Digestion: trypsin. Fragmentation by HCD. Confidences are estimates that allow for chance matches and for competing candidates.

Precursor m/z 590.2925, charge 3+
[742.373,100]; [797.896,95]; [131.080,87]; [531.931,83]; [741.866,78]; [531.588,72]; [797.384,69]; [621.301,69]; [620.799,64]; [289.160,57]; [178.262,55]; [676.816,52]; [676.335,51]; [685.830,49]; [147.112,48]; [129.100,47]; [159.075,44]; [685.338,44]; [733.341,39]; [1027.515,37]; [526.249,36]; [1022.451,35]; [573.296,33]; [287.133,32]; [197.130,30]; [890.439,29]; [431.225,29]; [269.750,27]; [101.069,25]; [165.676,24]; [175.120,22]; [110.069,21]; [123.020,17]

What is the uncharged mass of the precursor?
By the relation M = (m/z − 1.00728) × 3, M is 1767.856 Da.

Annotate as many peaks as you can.
147.112: y1 +K
526.249: y4 +SYE
890.439: y7 +NLH
1027.515: y8 +H
620.799: y11 2+ +GGV
685.338: y12 2+ +E
741.866: y13 2+ +L
159.075: b2 +SA
287.133: b3 +Q
742.373: b8
129.100: y1-H2O
676.335: y12-H2O 2+
676.816: y12-NH3 2+
797.384: y14-NH3 2+
131.080: a2
101.069: immonium Q
110.069: immonium H
621.301: y11 2+ 13C

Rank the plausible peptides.
SAQLEGGVHNLHSYEK
Estimated probability: 99%

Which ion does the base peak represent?
m/z 742.373 is due to b8, that is, the first 8 residues (SAQLEGGV), charge 1+.

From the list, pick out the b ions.
b2, b3 and b8.